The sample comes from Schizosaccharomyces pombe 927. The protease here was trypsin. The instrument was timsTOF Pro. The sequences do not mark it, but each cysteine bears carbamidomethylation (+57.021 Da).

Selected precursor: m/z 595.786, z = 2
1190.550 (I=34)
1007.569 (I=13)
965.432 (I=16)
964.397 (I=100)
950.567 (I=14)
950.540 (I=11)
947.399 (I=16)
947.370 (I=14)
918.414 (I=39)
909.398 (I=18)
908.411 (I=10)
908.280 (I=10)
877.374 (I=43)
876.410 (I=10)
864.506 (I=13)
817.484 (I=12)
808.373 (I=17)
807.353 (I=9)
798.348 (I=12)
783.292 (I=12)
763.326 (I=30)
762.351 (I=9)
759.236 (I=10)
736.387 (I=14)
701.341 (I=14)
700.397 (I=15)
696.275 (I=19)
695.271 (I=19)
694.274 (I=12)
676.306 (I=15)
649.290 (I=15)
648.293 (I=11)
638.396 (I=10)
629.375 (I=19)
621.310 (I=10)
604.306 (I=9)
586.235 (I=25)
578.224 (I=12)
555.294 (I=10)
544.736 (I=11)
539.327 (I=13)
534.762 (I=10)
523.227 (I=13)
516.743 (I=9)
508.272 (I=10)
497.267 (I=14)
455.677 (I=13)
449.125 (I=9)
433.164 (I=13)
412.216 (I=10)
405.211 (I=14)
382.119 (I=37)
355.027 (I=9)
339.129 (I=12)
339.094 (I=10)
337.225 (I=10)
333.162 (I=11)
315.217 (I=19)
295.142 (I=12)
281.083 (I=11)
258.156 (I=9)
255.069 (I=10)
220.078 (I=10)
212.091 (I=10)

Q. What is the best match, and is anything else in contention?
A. LLSNDNEETR (99%)

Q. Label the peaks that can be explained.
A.
y(2)-H2O 258.156
y(3) 405.211
y(5) 648.293
y(6) 763.326
y(7) 877.374
y(8)-NH3 947.370
y(8) 964.397

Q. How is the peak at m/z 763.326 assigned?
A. The identity of the m/z 763.326 peak is y(6): the last 6 residues (DNEETR), charge 1+.

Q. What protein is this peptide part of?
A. Protein VAC14 homolog (SPBC25H2.03, P87145), residues 444 to 453.